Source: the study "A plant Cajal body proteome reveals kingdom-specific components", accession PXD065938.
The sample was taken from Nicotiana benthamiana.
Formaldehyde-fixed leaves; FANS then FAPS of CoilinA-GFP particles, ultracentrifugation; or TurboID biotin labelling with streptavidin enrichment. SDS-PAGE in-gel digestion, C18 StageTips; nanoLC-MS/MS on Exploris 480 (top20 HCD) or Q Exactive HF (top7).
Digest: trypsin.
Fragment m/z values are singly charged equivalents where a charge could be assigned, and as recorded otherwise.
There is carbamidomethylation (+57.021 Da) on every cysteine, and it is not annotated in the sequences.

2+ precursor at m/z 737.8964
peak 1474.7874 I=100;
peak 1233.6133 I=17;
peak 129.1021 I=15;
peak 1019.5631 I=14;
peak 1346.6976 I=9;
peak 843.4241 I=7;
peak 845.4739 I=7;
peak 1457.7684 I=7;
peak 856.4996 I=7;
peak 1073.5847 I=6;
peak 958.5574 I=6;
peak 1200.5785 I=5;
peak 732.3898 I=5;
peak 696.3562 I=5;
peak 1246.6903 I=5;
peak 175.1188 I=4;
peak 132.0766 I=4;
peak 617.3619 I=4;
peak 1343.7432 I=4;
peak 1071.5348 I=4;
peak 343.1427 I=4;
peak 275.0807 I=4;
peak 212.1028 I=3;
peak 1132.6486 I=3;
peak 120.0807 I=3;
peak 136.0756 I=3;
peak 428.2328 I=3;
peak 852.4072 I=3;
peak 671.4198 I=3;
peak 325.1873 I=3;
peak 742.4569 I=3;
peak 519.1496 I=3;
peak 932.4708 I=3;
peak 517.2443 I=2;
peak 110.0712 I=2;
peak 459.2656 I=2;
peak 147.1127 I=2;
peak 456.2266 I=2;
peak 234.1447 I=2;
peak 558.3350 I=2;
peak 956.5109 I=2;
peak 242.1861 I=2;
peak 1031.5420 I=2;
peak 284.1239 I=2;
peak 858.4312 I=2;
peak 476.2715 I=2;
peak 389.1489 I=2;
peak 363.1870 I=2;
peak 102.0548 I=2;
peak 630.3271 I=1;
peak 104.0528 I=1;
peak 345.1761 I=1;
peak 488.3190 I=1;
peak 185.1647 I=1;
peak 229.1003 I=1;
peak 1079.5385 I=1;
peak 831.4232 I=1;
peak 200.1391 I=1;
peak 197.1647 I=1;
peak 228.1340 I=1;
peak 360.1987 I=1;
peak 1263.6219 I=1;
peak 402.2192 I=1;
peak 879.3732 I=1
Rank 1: KLCDLLDETIVR
Confidence: 90%
Intensity explained: 53% | Backbone bonds with an ion: 9 of 11 | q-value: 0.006 | Observed mass: 1473.778 Da | Residues the ladder does not order: T9-V11
Interpreted peaks:
peak 1474.7874 I=100 prec;
peak 1233.6133 I=17 y10;
peak 129.1021 I=15 unknown;
peak 1019.5631 I=14 unknown;
peak 1346.6976 I=9 y11;
peak 843.4241 I=7 unknown;
peak 845.4739 I=7 y7;
peak 1457.7684 I=7 unknown;
peak 856.4996 I=7 unknown;
peak 1073.5847 I=6 y9;
peak 958.5574 I=6 y8;
peak 1200.5785 I=5 unknown;
peak 732.3898 I=5 y6;
peak 696.3562 I=5 unknown;
peak 1246.6903 I=5 unknown;
peak 175.1188 I=4 y1;
peak 132.0766 I=4 unknown;
peak 617.3619 I=4 y5;
peak 1343.7432 I=4 unknown;
peak 1071.5348 I=4 unknown;
peak 343.1427 I=4 unknown;
peak 275.0807 I=4 unknown;
peak 212.1028 I=3 unknown;
peak 1132.6486 I=3 unknown;
peak 120.0807 I=3 unknown;
peak 136.0756 I=3 unknown;
peak 428.2328 I=3 unknown;
peak 852.4072 I=3 unknown;
peak 671.4198 I=3 unknown;
peak 325.1873 I=3 unknown;
peak 742.4569 I=3 unknown;
peak 519.1496 I=3 unknown;
peak 932.4708 I=3 unknown;
peak 517.2443 I=2 b4;
peak 110.0712 I=2 unknown;
peak 459.2656 I=2 unknown;
peak 147.1127 I=2 unknown;
peak 456.2266 I=2 unknown;
peak 234.1447 I=2 unknown;
peak 558.3350 I=2 unknown;
peak 956.5109 I=2 unknown;
peak 242.1861 I=2 b2;
peak 1031.5420 I=2 unknown;
peak 284.1239 I=2 unknown;
peak 858.4312 I=2 b7;
peak 476.2715 I=2 unknown;
peak 389.1489 I=2 int LCD;
peak 363.1870 I=2 unknown;
peak 102.0548 I=2 imm E;
peak 630.3271 I=1 b5;
peak 104.0528 I=1 unknown;
peak 345.1761 I=1 unknown;
peak 488.3190 I=1 y4;
peak 185.1647 I=1 unknown;
peak 229.1003 I=1 unknown;
peak 1079.5385 I=1 unknown;
peak 831.4232 I=1 unknown;
peak 200.1391 I=1 unknown;
peak 197.1647 I=1 unknown;
peak 228.1340 I=1 unknown;
peak 360.1987 I=1 unknown;
peak 1263.6219 I=1 unknown;
peak 402.2192 I=1 b3;
peak 879.3732 I=1 unknown